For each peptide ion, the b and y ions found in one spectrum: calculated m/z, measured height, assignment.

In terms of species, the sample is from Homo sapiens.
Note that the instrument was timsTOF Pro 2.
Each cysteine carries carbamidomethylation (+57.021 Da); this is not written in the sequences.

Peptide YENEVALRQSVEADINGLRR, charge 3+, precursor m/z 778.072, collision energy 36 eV
> 364.730 (999) = y(6)++
> 457.762 (446) = y(8)++
> 536.199 (198) = b(4)
> 615.333 (243) = y(11)++
> 615.369 (216) = y(5)
> 635.267 (243) = b(5)
> 645.328 (472) = b(11)++
> 679.363 (396) = y(12)++
> 706.304 (266) = b(6)
> 709.849 (450) = b(12)++
> 728.453 (378) = y(6)
> 757.413 (288) = y(13)++
> 802.881 (45) = b(14)++
> 813.955 (306) = y(14)++
> 843.480 (158) = y(7)
> 899.008 (315) = y(16)++
> 914.517 (158) = y(8)
> 963.529 (274) = y(17)++
> 1020.551 (279) = y(18)++
> 1079.548 (720) = b(19)++
> 1085.072 (261) = y(19)++
> 1190.580 (230) = b(10)

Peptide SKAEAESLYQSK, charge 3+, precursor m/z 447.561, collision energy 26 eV
> 234.145 (713) = y(2)
> 319.679 (488) = y(5)++
> 352.167 (999) = b(7)++
> 362.203 (651) = y(3)
> 416.214 (271) = b(4)
> 487.251 (976) = b(5)
> 490.240 (550) = b(9)++
> 525.267 (813) = y(4)
> 616.294 (271) = b(6)
> 638.351 (194) = y(5)
> 703.326 (635) = b(7)
> 725.383 (976) = y(6)
> 816.410 (627) = b(8)
> 854.425 (372) = y(7)

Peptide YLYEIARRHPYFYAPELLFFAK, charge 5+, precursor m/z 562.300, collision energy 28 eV
> 277.155 (420) = b(2)
> 365.218 (295) = y(3)
> 512.287 (783) = y(4)
> 625.371 (726) = y(5)
> 650.352 (647) = b(10)++
> 731.883 (340) = b(11)++
> 805.417 (999) = b(12)++
> 867.497 (114) = y(7)
> 886.949 (931) = b(13)++
> 909.483 (874) = b(7)
> 922.468 (386) = b(14)++
> 1035.515 (340) = b(16)++
> 1148.599 (443) = b(18)++

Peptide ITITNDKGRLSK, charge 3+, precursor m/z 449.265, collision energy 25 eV
> 215.139 (419) = b(2)
> 347.229 (307) = y(3)
> 459.262 (424) = y(8)++
> 509.786 (575) = y(9)++
> 560.352 (49) = y(5)
> 566.328 (999) = y(10)++
> 616.852 (482) = y(11)++
> 688.446 (141) = y(6)
> 803.473 (205) = y(7)
> 917.516 (258) = y(8)
> 999.558 (219) = b(9)
> 1018.564 (151) = y(9)

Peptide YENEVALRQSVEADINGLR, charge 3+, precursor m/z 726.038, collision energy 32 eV
> 293.113 (249) = b(2)
> 407.156 (253) = b(3)
> 459.267 (472) = y(4)
> 488.248 (740) = b(8)++
> 536.199 (298) = b(4)
> 537.283 (383) = y(10)++
> 572.352 (209) = y(5)
> 595.794 (224) = b(10)++
> 635.267 (244) = b(5)
> 645.328 (189) = b(11)++
> 679.363 (432) = y(12)++
> 687.378 (308) = y(6)
> 706.304 (114) = b(6)
> 709.849 (626) = b(12)++
> 735.905 (318) = y(13)++
> 758.416 (517) = y(7)
> 771.423 (517) = y(14)++
> 820.958 (403) = y(15)++
> 885.479 (189) = y(16)++
> 887.458 (720) = y(8)
> 942.500 (999) = y(17)++
> 975.489 (224) = b(8)
> 986.527 (134) = y(9)
> 1007.022 (194) = y(18)++
> 1073.559 (50) = y(10)
> 1190.580 (308) = b(10)
> 1201.617 (333) = y(11)
> 1289.648 (45) = b(11)

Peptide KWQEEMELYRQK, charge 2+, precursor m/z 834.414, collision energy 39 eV
> 443.240 (746) = b(3)
> 572.283 (450) = b(4)
> 594.336 (366) = y(4)
> 701.325 (492) = b(5)
> 707.420 (619) = y(5)
> 832.366 (155) = b(6)
> 836.462 (352) = y(6)
> 961.408 (633) = b(7)
> 1096.546 (295) = y(8)
> 1225.588 (408) = y(9)
> 1237.556 (999) = b(9)
> 1353.647 (605) = y(10)
> 1393.657 (619) = b(10)

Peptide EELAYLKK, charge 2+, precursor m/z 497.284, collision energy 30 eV
> 259.092 (153) = b(2)
> 275.208 (294) = y(2)
> 372.177 (377) = b(3)
> 388.292 (276) = y(3)
> 551.355 (576) = y(4)
> 606.277 (135) = b(5)
> 622.392 (999) = y(5)
> 735.476 (497) = y(6)
> 847.456 (56) = b(7)
> 864.519 (129) = y(7)

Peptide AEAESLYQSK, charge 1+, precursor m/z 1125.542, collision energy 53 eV
> 362.203 (707) = y(3)
> 401.167 (494) = b(4)
> 488.199 (595) = b(5)
> 525.267 (393) = y(4)
> 601.283 (415) = b(6)
> 638.351 (640) = y(5)
> 725.383 (752) = y(6)
> 764.346 (595) = b(7)
> 854.425 (584) = y(7)
> 892.405 (719) = b(8)
> 925.463 (303) = y(8)
> 979.437 (999) = b(9)

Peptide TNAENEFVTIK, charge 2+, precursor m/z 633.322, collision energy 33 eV
> 260.197 (70) = y(2)
> 287.135 (114) = b(3)
> 361.245 (330) = y(3)
> 416.178 (37) = b(4)
> 460.313 (121) = y(4)
> 530.221 (13) = b(5)
> 607.381 (250) = y(5)
> 659.263 (53) = b(6)
> 736.424 (267) = y(6)
> 806.332 (41) = b(7)
> 850.467 (999) = y(7)
> 905.400 (25) = b(8)
> 979.509 (682) = y(8)
> 1006.448 (14) = b(9)
> 1050.547 (871) = y(9)
> 1119.532 (12) = b(10)
> 1164.589 (65) = y(10)